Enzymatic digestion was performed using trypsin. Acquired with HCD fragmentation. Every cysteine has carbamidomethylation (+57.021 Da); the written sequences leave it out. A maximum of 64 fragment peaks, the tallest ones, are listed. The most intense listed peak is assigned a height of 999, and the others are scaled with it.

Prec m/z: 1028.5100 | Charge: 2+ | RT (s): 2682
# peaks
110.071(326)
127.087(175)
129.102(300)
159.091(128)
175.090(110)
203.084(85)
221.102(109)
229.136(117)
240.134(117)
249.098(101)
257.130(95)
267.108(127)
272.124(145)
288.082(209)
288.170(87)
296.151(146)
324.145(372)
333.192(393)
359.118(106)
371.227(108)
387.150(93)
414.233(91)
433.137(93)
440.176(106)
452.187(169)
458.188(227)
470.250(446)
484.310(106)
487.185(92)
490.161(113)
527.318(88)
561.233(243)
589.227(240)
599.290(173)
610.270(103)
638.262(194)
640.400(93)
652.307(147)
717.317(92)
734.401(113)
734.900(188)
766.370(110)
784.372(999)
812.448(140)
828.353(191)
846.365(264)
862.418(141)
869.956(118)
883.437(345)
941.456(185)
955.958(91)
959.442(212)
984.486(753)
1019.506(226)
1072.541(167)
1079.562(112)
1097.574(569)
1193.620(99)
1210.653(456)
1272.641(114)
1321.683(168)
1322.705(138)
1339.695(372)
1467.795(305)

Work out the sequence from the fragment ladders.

In neutral form, the 2+ precursor at m/z 1028.5100 has a mass of 2055.005 Da.

The y series is read from the C-terminus and starts from water plus a proton (19.018):
y2 333.192: +314.174 = a gap consistent with K + W
y3 470.250: +137.058 = H
y4 599.290: +129.040 = E
y6 784.372: +185.082 = a gap consistent with A + N, or G + Q
y7 883.437: +99.065 = V
y8 984.486: +101.049 = T
y9 1097.574: +113.088 = L/I
y10 1210.653: +113.079 = L/I
y11 1339.695: +129.042 = E
y12 1467.795: +128.100 = K
Step from the final y ion to the whole peptide (MH+): 588.22 = residues not identified by this step

With a proton (1.007) as the starting point, the b ladder from the N-terminus reads:
b2 203.084: +202.077 = a gap consistent with A + M, or D + S, or T + T
b4 433.137: +230.053 = a mass that would fit D + D
b5 490.161: +57.024 = G
b6 589.227: +99.066 = V
b7 717.317: +128.090 = K
b8 846.365: +129.048 = E
b9 959.442: +113.077 = L/I
b10 1072.541: +113.099 = L/I
b12 1272.641: +200.100 = a gap consistent with L/I + S, or T + V

Reading, N- to C-terminus: [gap 202.077][gap 230.053]GVKELLTV[gap 185.082]EH[gap 314.174] (unresolved stretches are given as masses). L = Leu or Ile.

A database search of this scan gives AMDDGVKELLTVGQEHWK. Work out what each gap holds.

AM weighs 202.078, for the gap of 202.077.
DD weighs 230.054, for the gap of 230.053.
GQ weighs 185.080, for the gap of 185.082.
WK weighs 314.174, for the gap of 314.174.
Peptide mass: 2055.010 Da (calculated).

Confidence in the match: very strong, 99%
Marked peaks: 110.071 imm. H, 129.102 y1-H2O+, 159.091 imm. W, 175.090 a2+, 203.084 b2+, 249.098 EH-H2O internal, 267.108 EH internal, 272.124 DGV internal, 288.082 DDG internal, 296.151 HW-CO internal, 324.145 HW internal, 333.192 y2+, 371.227 KEL internal, 387.150 DDGV internal, 414.233 GVKE internal, 433.137 b4+, 452.187 GQEH internal, 470.250 y3+, 484.310 KELL internal, 490.161 b5+, 561.233 a6+, 589.227 b6+, 599.290 y4+, 717.317 b7+, 734.401 y12++, 734.900 y12++ isotope, 766.370 y6-H2O+, 784.372 y6+, 812.448 y14++, 828.353 b8-H2O+, 846.365 b8+, 862.418 b16++, 869.956 y15++, 883.437 y7+, 959.442 b9+, 984.486 y8+, 1019.506 prec-H2O++, 1072.541 b10+, 1079.562 y9-H2O+, 1097.574 y9+, 1193.620 y10-NH3+, 1210.653 y10+, 1272.641 b12+, 1321.683 y11-H2O+, 1339.695 y11+, 1467.795 y12+